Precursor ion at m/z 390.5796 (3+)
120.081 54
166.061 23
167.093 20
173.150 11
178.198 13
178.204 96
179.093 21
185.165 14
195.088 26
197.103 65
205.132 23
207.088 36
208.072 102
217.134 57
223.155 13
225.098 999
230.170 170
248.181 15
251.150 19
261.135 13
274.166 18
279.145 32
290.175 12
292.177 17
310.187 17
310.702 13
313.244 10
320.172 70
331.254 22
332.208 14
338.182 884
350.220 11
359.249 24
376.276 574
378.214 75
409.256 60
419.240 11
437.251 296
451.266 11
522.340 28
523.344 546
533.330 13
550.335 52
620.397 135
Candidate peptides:
  SHIVIPFK[+229.1629] | 99%
Formula: C54[13C]4H93N12[15N]O12
Precursor error: -0.1 ppm
Intensity explained: 86%
Cleavages seen: 6 of 7
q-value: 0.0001
Precursor neutral mass: 1168.717 Da
Stretches of unproven order: S1-H2
Annotated peaks:
m/z 120.081: F immonium
m/z 197.103: a2
m/z 207.088: b2-H2O
m/z 223.155: internal HI-CO
m/z 225.098: b2
m/z 230.170: whole tag
m/z 251.150: internal HI
m/z 310.187: a3
m/z 310.702: y3(2+)
m/z 320.172: b3-H2O
m/z 338.182: b3
m/z 350.220: internal HIV
m/z 359.249: y1-NH3
m/z 376.276: y1
m/z 409.256: a4
m/z 419.240: b4-H2O
m/z 437.251: b4
m/z 522.340: a5
m/z 523.344: y2
m/z 550.335: b5
m/z 620.397: y3

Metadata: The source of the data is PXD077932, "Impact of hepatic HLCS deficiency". Derived from Mus musculus. The sample: run type: fraction series; material: liver; genotype: Hlcs floxed; time: 24 h fasted; tmt mix: eGFP-injected control and iCre-injected Hlcs liver knockout; fraction: 7. For digestion, trypsin was used. These are HCD spectra acquired on Orbitrap Fusion Lumos.